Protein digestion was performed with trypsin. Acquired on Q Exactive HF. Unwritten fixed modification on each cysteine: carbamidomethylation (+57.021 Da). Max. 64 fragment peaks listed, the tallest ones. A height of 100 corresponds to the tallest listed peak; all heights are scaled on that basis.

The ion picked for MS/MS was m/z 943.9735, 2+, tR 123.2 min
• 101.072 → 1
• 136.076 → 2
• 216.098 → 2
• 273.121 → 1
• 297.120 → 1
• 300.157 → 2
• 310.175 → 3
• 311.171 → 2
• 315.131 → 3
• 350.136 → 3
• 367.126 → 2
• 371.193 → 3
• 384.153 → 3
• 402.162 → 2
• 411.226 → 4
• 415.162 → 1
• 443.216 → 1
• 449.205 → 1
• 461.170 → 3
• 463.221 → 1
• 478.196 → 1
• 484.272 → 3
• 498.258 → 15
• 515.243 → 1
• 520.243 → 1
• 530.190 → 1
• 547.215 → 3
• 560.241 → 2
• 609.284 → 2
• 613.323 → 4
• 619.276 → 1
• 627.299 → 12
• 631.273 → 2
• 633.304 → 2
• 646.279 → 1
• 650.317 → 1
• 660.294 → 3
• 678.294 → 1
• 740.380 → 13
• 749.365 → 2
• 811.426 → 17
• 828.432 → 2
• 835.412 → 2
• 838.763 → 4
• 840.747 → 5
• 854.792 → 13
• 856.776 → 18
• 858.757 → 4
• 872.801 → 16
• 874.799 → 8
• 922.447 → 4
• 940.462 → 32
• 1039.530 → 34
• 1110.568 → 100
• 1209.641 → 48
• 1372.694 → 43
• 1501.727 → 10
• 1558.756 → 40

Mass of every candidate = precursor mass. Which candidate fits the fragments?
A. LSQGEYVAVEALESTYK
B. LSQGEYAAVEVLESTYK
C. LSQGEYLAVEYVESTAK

Option A: LSQGEYVAVEALESTYK. A count of matched b and y ions gives 14 for A, 10 for B and 5 for C.

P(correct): 99%
Ions assigned: 310.175 [y2] | 411.226 [y3] | 498.258 [y4] | 627.299 [y5] | 740.380 [y6] | 811.426 [y7] | 940.462 [y8] | 1039.530 [y9] | 1110.568 [y10] | 1209.641 [y11] | 1372.694 [y12] | 1501.727 [y13] | 1558.756 [y14] | 515.243 [b5] | 609.284 [y5-H2O] | 922.447 [y8-H2O] | 835.412 [y15-NH3++] | 311.171 [b3-H2O] | 660.294 [b6-H2O] | 216.098 [int SQ] | 273.121 [int SQG] | 297.120 [int QGE-H2O] | 300.157 [int AVE] | 315.131 [int QGE] | 350.136 [int GEY] | 371.193 [int AVEA] | 402.162 [int SQGE] | 443.216 [int EALE] | 449.205 [int GEYV] | 463.221 [int EYVA] | 478.196 [int QGEY] | 101.072 [immonium Q] | 136.076 [immonium Y]